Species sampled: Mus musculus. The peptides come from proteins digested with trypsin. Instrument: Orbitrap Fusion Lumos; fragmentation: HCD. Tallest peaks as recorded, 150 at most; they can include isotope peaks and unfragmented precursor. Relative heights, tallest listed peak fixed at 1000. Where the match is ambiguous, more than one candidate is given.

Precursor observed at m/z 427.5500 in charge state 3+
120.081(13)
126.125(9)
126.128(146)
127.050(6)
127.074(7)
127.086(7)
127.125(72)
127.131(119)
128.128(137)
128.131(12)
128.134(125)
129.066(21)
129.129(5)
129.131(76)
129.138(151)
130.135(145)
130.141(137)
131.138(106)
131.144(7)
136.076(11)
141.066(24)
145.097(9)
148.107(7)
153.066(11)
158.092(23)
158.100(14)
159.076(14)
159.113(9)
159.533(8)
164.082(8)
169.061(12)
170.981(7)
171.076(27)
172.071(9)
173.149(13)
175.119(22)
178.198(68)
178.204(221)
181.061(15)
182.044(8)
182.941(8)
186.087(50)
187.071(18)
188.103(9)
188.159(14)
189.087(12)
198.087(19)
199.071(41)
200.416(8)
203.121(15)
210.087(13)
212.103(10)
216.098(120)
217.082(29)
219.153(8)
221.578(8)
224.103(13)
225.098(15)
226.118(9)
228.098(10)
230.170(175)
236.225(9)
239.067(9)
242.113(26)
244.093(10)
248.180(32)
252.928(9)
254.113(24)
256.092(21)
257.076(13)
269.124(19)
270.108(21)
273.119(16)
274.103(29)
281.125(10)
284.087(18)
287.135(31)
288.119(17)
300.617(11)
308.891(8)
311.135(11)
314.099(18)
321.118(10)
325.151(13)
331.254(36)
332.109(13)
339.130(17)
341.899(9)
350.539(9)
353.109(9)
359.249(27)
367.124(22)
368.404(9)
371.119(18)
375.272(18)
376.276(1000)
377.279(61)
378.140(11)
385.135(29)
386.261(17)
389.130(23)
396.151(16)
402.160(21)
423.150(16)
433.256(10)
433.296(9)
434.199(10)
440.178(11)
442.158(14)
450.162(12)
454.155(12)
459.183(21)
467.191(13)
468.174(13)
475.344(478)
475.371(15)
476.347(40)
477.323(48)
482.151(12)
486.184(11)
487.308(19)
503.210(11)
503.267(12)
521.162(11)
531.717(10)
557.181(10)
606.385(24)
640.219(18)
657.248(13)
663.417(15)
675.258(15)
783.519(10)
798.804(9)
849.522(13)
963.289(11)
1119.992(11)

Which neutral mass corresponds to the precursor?
The calculation (m/z − 1.00728) × 3 returns 1279.628 Da.

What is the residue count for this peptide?
A total of 10 residues.

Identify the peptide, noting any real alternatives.
TNADTDGMVK(+229.16)
Confidence: confident

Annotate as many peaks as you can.
126.125 tag reporter, 126.128 tag reporter, 127.125 tag reporter, 127.131 tag reporter, 128.128 tag reporter, 128.131 tag reporter, 128.134 tag reporter, 129.129 tag reporter, 129.131 tag reporter, 129.138 tag reporter, 130.135 tag reporter, 130.141 tag reporter, 131.138 tag reporter, 131.144 tag reporter, 158.092 internal NA-CO, 159.076 internal AD-CO, 186.087 internal NA, 187.071 internal AD, 188.103 a2, 189.087 internal DT-CO, 198.087 b2-H2O, 199.071 b2-NH3, 216.098 b2, 217.082 internal DT, 230.170 tag ion, 256.092 internal TDG-H2O, 269.124 b3-H2O, 270.108 b3-NH3, 274.103 internal TDG, 287.135 b3, 288.119 internal ADT, 314.099 internal DTD-H2O, 332.109 internal DTD, 359.249 y1-NH3, 376.276 y1, 377.279 y1 13C, 385.135 b4-NH3, 389.130 internal DTDG, 402.160 b4, 475.344 y2, 476.347 y2 13C, 486.184 b5-NH3, 503.210 b5, 606.385 y3, 657.248 b7-H2O, 675.258 b7

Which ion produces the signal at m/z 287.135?
Ion: b3. m/z: 287.135. Corresponds to the first 3 residues (TNA), charge 1+.

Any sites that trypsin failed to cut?
Count: 0.